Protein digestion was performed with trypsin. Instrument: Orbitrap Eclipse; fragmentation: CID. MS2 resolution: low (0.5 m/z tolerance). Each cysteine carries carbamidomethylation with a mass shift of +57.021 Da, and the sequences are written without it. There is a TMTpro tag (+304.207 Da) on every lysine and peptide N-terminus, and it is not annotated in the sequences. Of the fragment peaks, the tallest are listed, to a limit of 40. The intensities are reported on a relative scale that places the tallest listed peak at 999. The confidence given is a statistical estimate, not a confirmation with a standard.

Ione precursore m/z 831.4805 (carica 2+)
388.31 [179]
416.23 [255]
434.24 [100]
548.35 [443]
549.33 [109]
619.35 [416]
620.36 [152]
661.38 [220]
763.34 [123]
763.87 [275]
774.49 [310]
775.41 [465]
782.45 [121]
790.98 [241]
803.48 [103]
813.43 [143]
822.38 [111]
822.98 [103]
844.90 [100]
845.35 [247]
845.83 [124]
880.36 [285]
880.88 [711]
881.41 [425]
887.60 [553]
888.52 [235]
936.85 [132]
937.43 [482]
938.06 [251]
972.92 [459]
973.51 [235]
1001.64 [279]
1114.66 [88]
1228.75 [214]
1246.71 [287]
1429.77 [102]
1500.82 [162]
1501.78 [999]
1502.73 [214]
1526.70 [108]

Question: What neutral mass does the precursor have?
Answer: Neutral mass = 2 × (m/z − 1.00728) = 1660.946 Da.

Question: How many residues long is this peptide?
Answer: Peptide length = 12 residues.

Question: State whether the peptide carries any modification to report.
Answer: No, none to report.

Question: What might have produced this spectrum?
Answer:
1. ENILLPFDLAGR [confident]

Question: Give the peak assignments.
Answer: {"887.60": "b5", "775.41": "y7", "548.35": "b2", "774.49": "b4", "1246.71": "b8", "1001.64": "y9", "416.23": "y4", "888.52": "y8", "661.38": "b3", "1228.75": "y11", "388.31": "y7^2", "822.38": "p-H2O^2", "549.33": "b2 13C", "434.24": "b1", "1114.66": "y10"}

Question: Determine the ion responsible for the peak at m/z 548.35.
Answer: m/z 548.35 = b2; the first 2 residues (EN), charge 1+.